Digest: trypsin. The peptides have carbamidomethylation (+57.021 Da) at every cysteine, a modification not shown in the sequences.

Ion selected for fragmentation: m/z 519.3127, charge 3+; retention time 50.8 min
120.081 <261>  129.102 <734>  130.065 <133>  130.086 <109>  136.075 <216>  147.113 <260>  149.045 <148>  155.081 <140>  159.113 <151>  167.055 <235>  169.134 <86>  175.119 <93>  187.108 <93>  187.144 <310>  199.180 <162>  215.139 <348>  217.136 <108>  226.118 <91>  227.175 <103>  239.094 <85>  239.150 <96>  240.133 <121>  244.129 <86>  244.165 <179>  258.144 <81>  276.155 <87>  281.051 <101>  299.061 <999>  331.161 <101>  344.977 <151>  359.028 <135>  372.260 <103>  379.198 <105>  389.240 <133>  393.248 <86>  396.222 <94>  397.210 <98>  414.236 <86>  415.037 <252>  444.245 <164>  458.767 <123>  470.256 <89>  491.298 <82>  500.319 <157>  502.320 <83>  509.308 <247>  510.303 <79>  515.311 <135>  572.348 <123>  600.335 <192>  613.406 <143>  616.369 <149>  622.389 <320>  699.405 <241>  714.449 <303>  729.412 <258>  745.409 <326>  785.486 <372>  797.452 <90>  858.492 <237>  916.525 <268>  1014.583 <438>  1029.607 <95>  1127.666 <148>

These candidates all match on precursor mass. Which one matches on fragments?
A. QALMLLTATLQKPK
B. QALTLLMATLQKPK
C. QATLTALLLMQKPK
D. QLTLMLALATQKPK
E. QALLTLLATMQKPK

QALTLLMATLQKPK, listed as B. Matched fragment ions of the b and y series: 8 for A, 13 for B, 7 for C, 7 for D and 9 for E.

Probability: 99%
Identified fragments:
* 129.102 = y1-H2O
* 130.086 = y1-NH3
* 147.113 = y1
* 244.165 = y2
* 372.260 = y3
* 393.248 = y7^2
* 396.222 = b4-H2O
* 397.210 = b4-NH3
* 414.236 = b4
* 458.767 = y8^2
* 500.319 = y4
* 509.308 = b5-H2O
* 515.311 = y9^2
* 613.406 = y5
* 622.389 = b6-H2O
* 714.449 = y6
* 785.486 = y7
* 916.525 = y8
* 1029.607 = y9